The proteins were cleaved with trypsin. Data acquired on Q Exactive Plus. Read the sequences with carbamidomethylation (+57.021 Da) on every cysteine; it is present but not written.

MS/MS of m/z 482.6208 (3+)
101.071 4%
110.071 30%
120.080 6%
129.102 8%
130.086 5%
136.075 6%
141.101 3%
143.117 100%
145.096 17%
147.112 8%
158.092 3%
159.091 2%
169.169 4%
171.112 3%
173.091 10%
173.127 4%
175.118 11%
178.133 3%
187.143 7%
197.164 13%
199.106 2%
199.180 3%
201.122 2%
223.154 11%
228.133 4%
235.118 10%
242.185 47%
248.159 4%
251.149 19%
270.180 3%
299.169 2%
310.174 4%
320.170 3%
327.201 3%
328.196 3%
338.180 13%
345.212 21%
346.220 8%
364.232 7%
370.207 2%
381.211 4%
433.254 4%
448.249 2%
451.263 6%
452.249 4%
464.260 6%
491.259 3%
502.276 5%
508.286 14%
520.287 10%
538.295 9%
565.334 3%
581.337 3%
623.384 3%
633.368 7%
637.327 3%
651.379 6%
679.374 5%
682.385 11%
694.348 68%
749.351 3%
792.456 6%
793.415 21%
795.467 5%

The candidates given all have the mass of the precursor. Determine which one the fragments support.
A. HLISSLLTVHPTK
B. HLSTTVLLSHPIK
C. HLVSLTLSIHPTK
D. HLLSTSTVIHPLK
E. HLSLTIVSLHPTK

A fits best. Matches among the b and y ions: 12 for A, 5 for B, 7 for C, 4 for D and 7 for E.

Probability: 0.99
Ion assignments:
* 110.071 = imm. H
* 129.102 = y1-H2O
* 130.086 = y1-NH3
* 147.112 = y1
* 223.154 = a2
* 248.159 = y2
* 251.149 = b2
* 320.170 = TVH-H2O internal
* 327.201 = y3-H2O
* 338.180 = TVH internal
* 345.212 = y3
* 346.220 = b3-H2O
* 364.232 = b3
* 433.254 = b8++
* 451.263 = b4
* 464.260 = y4-H2O
* 520.287 = b5-H2O
* 538.295 = b5
* 581.337 = y5
* 623.384 = a6
* 633.368 = b6-H2O
* 651.379 = b6
* 682.385 = y6
* 795.467 = y7
Probable co-eluting peptide: TALNLAAYK, 2+, precursor 482.78. Ions: b2 173.091, y2 310.174, y3 381.211, y4 452.249, y5 565.334, y6 679.374, y7 792.456